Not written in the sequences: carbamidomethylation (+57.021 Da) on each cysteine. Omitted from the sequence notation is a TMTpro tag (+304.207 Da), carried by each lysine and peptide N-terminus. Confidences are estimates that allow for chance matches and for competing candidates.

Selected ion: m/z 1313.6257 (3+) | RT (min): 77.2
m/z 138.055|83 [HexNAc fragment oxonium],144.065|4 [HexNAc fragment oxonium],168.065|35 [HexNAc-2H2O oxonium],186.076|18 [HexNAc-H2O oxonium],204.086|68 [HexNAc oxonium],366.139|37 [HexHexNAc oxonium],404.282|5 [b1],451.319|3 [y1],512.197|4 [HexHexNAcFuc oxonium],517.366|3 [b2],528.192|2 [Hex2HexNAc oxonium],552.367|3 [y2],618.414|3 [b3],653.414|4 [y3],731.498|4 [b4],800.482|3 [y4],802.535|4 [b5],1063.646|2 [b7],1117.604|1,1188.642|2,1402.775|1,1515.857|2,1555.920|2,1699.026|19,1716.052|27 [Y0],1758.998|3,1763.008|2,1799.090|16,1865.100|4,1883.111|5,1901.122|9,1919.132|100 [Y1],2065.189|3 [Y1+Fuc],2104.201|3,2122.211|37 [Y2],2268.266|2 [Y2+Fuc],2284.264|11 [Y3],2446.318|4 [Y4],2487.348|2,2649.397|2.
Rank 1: VLTLANFTTK plus an N-glycan near 2223 Da; its composition is open [high, 90%]
Measured neutral mass: 3937.855 Da

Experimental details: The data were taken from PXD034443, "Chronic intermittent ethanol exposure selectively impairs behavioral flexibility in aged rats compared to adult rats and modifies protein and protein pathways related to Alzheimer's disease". The biological source of the sample is Rattus norvegicus. Peptides were generated by digestion with trypsin. Instrument of acquisition: Q Exactive HF.